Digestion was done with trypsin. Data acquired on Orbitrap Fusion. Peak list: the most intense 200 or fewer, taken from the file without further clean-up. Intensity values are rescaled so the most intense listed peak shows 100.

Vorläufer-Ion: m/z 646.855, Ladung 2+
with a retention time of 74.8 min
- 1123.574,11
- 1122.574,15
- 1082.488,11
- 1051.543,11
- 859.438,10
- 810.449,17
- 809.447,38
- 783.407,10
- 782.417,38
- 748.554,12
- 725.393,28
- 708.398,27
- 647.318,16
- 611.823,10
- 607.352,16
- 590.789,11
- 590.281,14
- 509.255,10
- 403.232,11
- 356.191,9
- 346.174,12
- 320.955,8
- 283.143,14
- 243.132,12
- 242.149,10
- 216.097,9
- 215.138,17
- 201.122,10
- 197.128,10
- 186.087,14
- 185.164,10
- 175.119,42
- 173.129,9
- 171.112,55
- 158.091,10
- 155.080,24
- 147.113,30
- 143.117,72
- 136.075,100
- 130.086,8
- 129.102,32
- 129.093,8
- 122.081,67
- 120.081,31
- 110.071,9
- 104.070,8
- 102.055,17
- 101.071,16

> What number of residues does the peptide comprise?
12 amino acid residues.

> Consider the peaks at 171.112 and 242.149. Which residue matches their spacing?
Observed difference: 71.037. Matching residue: alanine (A). Residue mass: 71.037.

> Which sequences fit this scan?
#1 AVANQTTATFIR: good

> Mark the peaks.
175.119 (y1); 607.352 (y5); 708.398 (y6); 809.447 (y7); 1051.543 (y9); 1122.574 (y10); 171.112 (b2); 242.149 (b3); 356.191 (b4); 158.091 (y1-NH3); 143.117 (a2); 101.071 (immonium Q); 120.081 (immonium F); 810.449 (y7 13C); 1123.574 (y10 13C)

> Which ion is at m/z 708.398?
The ion y6 accounts for m/z 708.398: the last 6 residues (TATFIR), charge 1+.